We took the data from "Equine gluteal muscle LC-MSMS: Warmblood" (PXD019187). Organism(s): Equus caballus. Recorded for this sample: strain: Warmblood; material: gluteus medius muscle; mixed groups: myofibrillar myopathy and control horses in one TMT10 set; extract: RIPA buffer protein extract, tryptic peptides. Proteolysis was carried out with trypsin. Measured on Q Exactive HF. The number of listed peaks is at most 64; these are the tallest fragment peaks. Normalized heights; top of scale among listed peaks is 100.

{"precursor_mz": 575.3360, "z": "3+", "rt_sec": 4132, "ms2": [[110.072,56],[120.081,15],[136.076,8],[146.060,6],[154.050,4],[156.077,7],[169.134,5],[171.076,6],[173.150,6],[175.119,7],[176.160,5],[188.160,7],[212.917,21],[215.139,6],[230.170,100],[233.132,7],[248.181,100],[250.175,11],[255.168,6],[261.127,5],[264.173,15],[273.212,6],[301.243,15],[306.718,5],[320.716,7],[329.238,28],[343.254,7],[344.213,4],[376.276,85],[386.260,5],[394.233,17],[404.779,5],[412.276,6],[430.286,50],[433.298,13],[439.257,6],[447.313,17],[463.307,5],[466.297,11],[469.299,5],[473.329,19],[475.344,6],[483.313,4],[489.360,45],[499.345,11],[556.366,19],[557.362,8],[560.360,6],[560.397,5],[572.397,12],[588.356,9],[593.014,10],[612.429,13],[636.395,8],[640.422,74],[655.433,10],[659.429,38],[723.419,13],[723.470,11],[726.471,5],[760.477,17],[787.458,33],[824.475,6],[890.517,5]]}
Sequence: (tmt)-VTPIM(ox)ITSM(ox)LK(tmt)
Estimated probability: 99%
Mods: a TMT 6/10/11-plex tag on the N-terminus, oxidation on M5, oxidation on M9 and a TMT 6/10/11-plex tag on K11
Elemental formula: C71[13C]8H140N14[15N]2O21S2
Mass error: -9.7 ppm
Bond coverage: 8 of 10
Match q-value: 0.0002
Protein match: Titin (TTN, A0A5F5PKC5)
Stretches of unproven order: P3-I4, T7-S8
Fragment assignments:
| m/z | ion |
|---|---|
| 376.276 | y1+ +K(tmt) |
| 489.360 | y2+ +L |
| 636.395 | y3+ +M(ox) |
| 824.475 | y5+ +TS |
| 329.238 | b1+ +(tmt)-V |
| 430.286 | b2+ +T |
| 640.422 | b4+ +PI |
| 787.458 | b5+ +M(ox) |
| 572.397 | y3-CH4SO+ |
| 659.429 | y4-CH4SO+ |
| 760.477 | y5-CH4SO+ |
| 412.276 | b2-H2O+ |
| 723.470 | b5-CH4SO+ |
| 301.243 | a1+ |
| 499.345 | a3+ |
| 612.429 | a4+ |
| 230.170 | cleaved tag |